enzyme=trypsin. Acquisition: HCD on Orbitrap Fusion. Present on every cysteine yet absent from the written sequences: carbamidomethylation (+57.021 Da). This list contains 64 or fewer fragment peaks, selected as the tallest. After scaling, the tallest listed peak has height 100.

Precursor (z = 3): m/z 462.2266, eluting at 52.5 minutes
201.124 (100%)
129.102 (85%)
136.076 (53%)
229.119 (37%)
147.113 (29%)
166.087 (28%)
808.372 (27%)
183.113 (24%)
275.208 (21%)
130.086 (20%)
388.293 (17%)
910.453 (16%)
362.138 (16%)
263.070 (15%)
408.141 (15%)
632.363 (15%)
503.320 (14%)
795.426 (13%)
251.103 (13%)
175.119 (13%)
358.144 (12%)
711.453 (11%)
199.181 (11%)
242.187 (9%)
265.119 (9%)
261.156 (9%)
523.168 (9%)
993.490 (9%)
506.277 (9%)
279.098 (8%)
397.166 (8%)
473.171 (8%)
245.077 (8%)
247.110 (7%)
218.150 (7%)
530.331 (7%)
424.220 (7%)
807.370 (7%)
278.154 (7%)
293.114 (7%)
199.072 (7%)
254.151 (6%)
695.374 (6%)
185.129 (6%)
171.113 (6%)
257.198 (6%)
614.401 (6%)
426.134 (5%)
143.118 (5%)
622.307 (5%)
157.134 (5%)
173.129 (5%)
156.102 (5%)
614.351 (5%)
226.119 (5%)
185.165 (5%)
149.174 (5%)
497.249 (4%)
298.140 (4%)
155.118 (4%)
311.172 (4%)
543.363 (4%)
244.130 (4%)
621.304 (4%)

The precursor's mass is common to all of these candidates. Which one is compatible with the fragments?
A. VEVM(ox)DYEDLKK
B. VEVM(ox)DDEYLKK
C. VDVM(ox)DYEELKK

A - VEVM(ox)DYEDLKK.

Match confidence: 99%
Annotation:
147.113  y1+
275.208  y2+
388.293  y3+
503.320  y4+
632.363  y5+
795.426  y6+
910.453  y7+
229.119  b2+
129.102  y1-H2O+
130.086  y1-NH3+
257.198  y2-H2O+
614.351  y5-H2O+
993.490  y8-CH4SO+
201.124  a2+
362.138  int(VM(ox)D)
408.141  int(DYE)
426.134  int(M(ox)DY)
523.168  int(DYED)
136.076  imm(Y)